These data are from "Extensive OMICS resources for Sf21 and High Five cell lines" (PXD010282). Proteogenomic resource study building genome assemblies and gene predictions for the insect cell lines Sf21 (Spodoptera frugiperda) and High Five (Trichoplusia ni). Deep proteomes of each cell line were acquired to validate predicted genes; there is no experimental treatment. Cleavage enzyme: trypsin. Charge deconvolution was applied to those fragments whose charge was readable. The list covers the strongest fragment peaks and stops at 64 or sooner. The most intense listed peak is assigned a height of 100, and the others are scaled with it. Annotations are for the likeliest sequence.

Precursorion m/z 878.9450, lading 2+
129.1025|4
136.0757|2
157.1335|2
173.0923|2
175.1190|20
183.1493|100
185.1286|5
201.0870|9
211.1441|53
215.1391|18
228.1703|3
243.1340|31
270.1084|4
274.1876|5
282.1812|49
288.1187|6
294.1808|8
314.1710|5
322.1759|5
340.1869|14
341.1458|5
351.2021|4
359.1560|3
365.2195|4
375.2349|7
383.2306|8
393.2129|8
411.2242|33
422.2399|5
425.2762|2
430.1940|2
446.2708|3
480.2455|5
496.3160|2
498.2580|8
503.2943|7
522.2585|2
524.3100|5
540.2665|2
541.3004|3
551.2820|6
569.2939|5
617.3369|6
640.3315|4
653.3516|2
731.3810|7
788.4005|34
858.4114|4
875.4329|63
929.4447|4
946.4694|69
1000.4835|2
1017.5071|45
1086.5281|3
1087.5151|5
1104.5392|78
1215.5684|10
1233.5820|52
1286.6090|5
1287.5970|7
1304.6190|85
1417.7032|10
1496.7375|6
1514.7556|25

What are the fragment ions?
m/z 175.1190: y1
m/z 274.1876: y2
m/z 375.2349: y3
m/z 446.2708: y4
m/z 503.2943: y5
m/z 617.3369: y6
m/z 731.3810: y7
m/z 788.4005: y8
m/z 875.4329: y9
m/z 946.4694: y10
m/z 1017.5071: y11
m/z 1104.5392: y12
m/z 1233.5820: y13
m/z 1304.6190: y14
m/z 1417.7032: y15
m/z 1514.7556: y16
m/z 243.1340: b2
m/z 340.1869: b3
m/z 524.3100: b5
m/z 653.3516: b6
m/z 858.4114: y9-NH3
m/z 929.4447: y10-NH3
m/z 1000.4835: y11-NH3
m/z 1086.5281: y12-H2O
m/z 1087.5151: y12-NH3
m/z 1215.5684: y13-H2O
m/z 1286.6090: y14-H2O
m/z 1287.5970: y14-NH3
m/z 1496.7375: y16-H2O
m/z 322.1759: b3-H2O
m/z 215.1391: a2
m/z 496.3160: a5
m/z 157.1335: IA-CO internal
m/z 173.0923: AT internal
m/z 183.1493: PI-CO internal
m/z 185.1286: IA internal
m/z 201.0870: AE internal
m/z 211.1441: PI internal
m/z 270.1084: AES-H2O internal
m/z 282.1812: PIA internal
m/z 288.1187: AES internal
m/z 314.1710: IAE internal
m/z 359.1560: AESA internal
m/z 411.2242: EPIA internal
m/z 498.2580: PIAES internal
m/z 569.2939: PIAESA internal

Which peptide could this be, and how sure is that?
IEPIAESAASGNNGATVR, firm, 99%